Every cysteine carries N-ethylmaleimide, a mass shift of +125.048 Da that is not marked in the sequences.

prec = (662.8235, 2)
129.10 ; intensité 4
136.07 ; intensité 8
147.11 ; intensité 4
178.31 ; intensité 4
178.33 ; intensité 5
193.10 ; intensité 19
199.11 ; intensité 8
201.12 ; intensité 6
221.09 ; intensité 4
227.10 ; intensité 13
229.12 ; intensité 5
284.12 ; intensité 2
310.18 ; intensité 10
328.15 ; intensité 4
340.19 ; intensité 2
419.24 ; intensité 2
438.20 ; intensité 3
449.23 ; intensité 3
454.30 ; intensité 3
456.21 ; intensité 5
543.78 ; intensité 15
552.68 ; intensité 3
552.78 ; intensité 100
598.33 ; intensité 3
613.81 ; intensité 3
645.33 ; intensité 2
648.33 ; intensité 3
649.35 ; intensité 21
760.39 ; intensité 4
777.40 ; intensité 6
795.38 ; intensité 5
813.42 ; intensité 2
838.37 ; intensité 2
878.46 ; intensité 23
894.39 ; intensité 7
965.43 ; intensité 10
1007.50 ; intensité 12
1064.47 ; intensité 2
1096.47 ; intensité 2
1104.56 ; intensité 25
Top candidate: GYPETQPLEYK (99%)
Mods: none; Molecular formula: C61H89N13O20; Calculated mass: 1323.6347 Da; Mass error: -1.7 ppm; Share of listed intensity explained: 77%; Cleavages seen: 6 of 10; Measured neutral mass: 1323.632 Da
Identified fragments:
- y(9)++, 552.78
- y(9), 1104.56
- y(7), 878.46
- y(5), 649.35
- a(2), 193.10
- y(9)-H2O++, 543.78
- internal PE, 227.10
- y(8), 1007.50
- y(2), 310.18
- internal PE-CO, 199.11
- imm. Y, 136.07
- internal PETQ, 456.21
- y(1), 147.11
- internal PET, 328.15
- y(1)-H2O, 129.10
- b(2), 221.09
- y(6)-NH3, 760.39
- internal PLE, 340.19

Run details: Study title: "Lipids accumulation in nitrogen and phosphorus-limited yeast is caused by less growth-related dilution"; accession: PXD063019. Species listed for the study: Yarrowia lipolytica and Rhodotorula toruloides. The digestion used trypsin. Acquired with HCD fragmentation.